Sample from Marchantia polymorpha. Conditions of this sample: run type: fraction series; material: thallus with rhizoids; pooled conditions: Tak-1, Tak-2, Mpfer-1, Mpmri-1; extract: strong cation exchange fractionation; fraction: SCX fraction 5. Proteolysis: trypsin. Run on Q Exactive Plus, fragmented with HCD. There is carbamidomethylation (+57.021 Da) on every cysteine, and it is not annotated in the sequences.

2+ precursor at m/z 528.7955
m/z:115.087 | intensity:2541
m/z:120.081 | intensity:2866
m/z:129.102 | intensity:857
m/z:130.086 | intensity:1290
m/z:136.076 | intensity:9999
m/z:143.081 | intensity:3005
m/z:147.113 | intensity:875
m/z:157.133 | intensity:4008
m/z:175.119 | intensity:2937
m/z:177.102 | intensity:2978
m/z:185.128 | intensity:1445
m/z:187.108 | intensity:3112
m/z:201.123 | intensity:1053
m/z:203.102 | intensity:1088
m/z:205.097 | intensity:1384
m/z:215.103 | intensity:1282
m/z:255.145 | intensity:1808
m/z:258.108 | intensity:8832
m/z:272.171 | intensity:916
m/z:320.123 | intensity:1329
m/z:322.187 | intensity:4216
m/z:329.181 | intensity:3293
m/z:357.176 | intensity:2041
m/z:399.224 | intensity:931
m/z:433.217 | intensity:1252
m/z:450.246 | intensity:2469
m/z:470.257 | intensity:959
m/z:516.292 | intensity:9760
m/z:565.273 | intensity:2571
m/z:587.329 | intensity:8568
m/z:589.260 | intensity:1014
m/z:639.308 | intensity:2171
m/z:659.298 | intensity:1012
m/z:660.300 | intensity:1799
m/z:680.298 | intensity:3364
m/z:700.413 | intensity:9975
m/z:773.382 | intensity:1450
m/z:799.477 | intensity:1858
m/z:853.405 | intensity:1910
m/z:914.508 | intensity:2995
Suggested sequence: AADVLAPFPR (confidence 0.99)
Precursor error: +0.1 ppm
Backbone bonds with an ion: 7 of 9
Measured neutral mass: 1055.576 Da
Order taken from the database: P7-F8
What each peak is:
m/z:115.087 | intensity:2541 | label:a2
m/z:120.081 | intensity:2866 | label:imm. F
m/z:129.102 | intensity:857 | label:none
m/z:130.086 | intensity:1290 | label:none
m/z:136.076 | intensity:9999 | label:none
m/z:143.081 | intensity:3005 | label:b2
m/z:147.113 | intensity:875 | label:none
m/z:157.133 | intensity:4008 | label:int. LA-CO
m/z:175.119 | intensity:2937 | label:y1
m/z:177.102 | intensity:2978 | label:none
m/z:185.128 | intensity:1445 | label:int. LA
m/z:187.108 | intensity:3112 | label:int. DV-CO
m/z:201.123 | intensity:1053 | label:none
m/z:203.102 | intensity:1088 | label:none
m/z:205.097 | intensity:1384 | label:none
m/z:215.103 | intensity:1282 | label:int. DV
m/z:255.145 | intensity:1808 | label:y2-NH3
m/z:258.108 | intensity:8832 | label:b3
m/z:272.171 | intensity:916 | label:y2
m/z:320.123 | intensity:1329 | label:none
m/z:322.187 | intensity:4216 | label:none
m/z:329.181 | intensity:3293 | label:a4
m/z:357.176 | intensity:2041 | label:b4
m/z:399.224 | intensity:931 | label:int. ADVL
m/z:433.217 | intensity:1252 | label:none
m/z:450.246 | intensity:2469 | label:none
m/z:470.257 | intensity:959 | label:b5
m/z:516.292 | intensity:9760 | label:y4
m/z:565.273 | intensity:2571 | label:none
m/z:587.329 | intensity:8568 | label:y5
m/z:589.260 | intensity:1014 | label:none
m/z:639.308 | intensity:2171 | label:none
m/z:659.298 | intensity:1012 | label:none
m/z:660.300 | intensity:1799 | label:none
m/z:680.298 | intensity:3364 | label:none
m/z:700.413 | intensity:9975 | label:y6
m/z:773.382 | intensity:1450 | label:none
m/z:799.477 | intensity:1858 | label:y7
m/z:853.405 | intensity:1910 | label:none
m/z:914.508 | intensity:2995 | label:y8